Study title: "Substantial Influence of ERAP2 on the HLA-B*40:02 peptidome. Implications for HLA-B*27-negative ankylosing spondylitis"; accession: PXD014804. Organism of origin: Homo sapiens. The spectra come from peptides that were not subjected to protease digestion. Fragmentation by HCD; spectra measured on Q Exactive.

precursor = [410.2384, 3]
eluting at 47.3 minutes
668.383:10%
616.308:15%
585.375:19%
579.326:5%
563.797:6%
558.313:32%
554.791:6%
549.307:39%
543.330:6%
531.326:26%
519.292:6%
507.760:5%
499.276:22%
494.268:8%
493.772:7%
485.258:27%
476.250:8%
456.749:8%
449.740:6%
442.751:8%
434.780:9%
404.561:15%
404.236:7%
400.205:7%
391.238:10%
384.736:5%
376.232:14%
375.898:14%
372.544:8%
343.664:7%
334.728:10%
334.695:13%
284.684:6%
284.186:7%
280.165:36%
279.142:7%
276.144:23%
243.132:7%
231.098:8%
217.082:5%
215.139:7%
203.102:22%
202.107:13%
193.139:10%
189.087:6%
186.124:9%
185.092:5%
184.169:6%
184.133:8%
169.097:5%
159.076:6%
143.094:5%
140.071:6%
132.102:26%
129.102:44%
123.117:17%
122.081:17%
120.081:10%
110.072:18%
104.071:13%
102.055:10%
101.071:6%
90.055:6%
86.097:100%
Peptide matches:
  RERDELIGKL [0.99]
PTMs: none
Mass error: -0.1 ppm
Intensity explained: 30%
Backbone bonds with an ion: 6 of 9
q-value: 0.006
Source protein: Filamin-A-interacting protein 1 (FILIP1, Q7Z7B0)
Residues: 570-579
Species: Homo sapiens
Observed mass: 1227.693 Da
Residues the ladder does not order: R1-D4
Marked peaks: 86.10 immonium L/I; 102.06 immonium E; 132.10 y1; 279.14 b4 2+; 343.66 b5 2+; 400.21 b6 2+; 404.24 precursor-H2O 3+; 404.56 precursor-NH3 3+; 456.75 b7 2+; 476.25 b8-H2O 2+; 485.26 b8 2+; 549.31 b9 2+